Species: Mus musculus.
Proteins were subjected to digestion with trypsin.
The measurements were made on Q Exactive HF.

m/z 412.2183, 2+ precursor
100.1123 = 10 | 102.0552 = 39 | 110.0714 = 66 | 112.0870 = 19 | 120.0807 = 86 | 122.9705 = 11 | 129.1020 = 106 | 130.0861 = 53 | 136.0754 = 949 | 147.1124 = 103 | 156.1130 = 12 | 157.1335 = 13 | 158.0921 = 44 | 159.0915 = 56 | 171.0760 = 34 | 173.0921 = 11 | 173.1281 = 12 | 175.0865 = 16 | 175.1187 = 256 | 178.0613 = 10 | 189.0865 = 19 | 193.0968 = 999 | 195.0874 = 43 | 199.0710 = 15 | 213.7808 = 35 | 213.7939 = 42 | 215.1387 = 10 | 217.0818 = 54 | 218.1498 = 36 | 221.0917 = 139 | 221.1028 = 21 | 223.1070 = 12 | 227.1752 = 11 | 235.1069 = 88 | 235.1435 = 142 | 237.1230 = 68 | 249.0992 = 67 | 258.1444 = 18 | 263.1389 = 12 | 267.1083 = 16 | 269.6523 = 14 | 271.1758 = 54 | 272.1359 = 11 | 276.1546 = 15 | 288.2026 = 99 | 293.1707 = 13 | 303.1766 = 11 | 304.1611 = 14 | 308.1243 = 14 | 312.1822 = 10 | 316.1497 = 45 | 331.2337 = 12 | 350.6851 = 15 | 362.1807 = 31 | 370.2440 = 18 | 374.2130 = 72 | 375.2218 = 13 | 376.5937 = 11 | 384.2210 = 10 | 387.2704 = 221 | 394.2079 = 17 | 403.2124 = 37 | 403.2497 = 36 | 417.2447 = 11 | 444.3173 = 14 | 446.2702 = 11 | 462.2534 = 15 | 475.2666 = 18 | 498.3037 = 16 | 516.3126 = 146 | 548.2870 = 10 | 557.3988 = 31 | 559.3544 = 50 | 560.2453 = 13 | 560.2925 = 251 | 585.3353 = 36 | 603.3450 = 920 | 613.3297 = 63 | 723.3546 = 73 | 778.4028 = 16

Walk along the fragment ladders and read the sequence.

The precursor's neutral mass is 822.422 Da, given m/z 412.2183 and charge 2+.

The y-ion series, read from the C-terminus, with a start of 19.018 (water plus a proton):
y1 175.1187: +156.1009 = R
y2 288.2026: +113.0839 = L/I
y3 387.2704: +99.0678 = V
y4 516.3126: +129.0422 = E
y5 603.3450: +87.0324 = S
Gap from the last y ion to MH+: 220.08 = perhaps G + Y (order unknown)

b ladder from the N-terminus, baseline proton = 1.007:
b2 221.0917: +220.0844 = perhaps G + Y (order unknown)
b3 308.1243: +87.0326 = S

Putting the steps together: <gap 220.0844>SEVLR. This is not a full sequence. Read L as L or I.

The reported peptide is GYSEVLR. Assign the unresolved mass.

220.0844 = GY (calculated 220.085)
Total: 822.424 Da calculated, 822.422 Da from the precursor.

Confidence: firm, 99%
Ions assigned: a2 (193.10); imm. Y (136.08); y5 (603.35); y1 (175.12); y3 (387.27); y4 (516.31); b2 (221.09); y2 (288.20); internal-SE (217.08); y2-NH3 (271.18); internal-SEV (316.15); y1-NH3 (158.09); imm. E (102.06); precursor-H2O²⁺ (403.21); y5-H2O (585.34); imm. R-NH3 (112.09); internal-SE-CO (189.09); y3-NH3 (370.24); y4-H2O (498.30); internal-SE-H2O (199.07); b3 (308.12); y5-H2O²⁺ (293.17)